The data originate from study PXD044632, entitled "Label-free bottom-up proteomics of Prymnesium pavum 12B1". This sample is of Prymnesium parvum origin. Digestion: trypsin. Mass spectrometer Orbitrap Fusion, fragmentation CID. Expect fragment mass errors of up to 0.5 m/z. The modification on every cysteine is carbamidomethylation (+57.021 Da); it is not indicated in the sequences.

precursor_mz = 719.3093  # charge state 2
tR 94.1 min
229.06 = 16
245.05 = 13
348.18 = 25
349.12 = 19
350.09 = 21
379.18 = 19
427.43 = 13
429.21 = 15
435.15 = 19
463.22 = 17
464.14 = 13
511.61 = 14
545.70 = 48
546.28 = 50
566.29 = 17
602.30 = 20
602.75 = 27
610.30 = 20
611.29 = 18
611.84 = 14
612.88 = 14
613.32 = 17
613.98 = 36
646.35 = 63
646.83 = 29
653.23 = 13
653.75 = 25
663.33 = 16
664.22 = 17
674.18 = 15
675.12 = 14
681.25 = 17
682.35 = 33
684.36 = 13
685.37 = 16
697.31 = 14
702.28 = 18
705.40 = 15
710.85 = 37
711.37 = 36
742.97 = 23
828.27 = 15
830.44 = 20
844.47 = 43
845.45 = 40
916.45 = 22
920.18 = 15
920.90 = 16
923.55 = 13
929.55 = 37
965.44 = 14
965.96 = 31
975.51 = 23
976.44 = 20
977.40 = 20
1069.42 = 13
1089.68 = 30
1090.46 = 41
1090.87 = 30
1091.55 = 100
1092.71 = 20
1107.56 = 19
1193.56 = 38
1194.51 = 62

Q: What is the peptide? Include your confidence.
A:
#1 FPSMMYAFNSDK (very high, 99%)

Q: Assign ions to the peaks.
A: 844.47: y7; 1193.56: y10; 975.51: y8 or b8; 610.30: y5; 681.25: y6; 463.22: b4 or y4; 566.29: a5; 663.33: y6-H2O; 828.27: b7

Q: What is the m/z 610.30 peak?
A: m/z 610.30 is assigned as y5, that is, the last 5 residues (FNSDK), charge 1+.

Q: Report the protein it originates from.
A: Glutathione-disulfide reductase (AB1Y20_002319, A0AB34JAR2), residues 403 to 414.

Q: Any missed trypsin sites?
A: No missed cleavages.

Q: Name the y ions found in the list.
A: y5, y6, y7 and y10.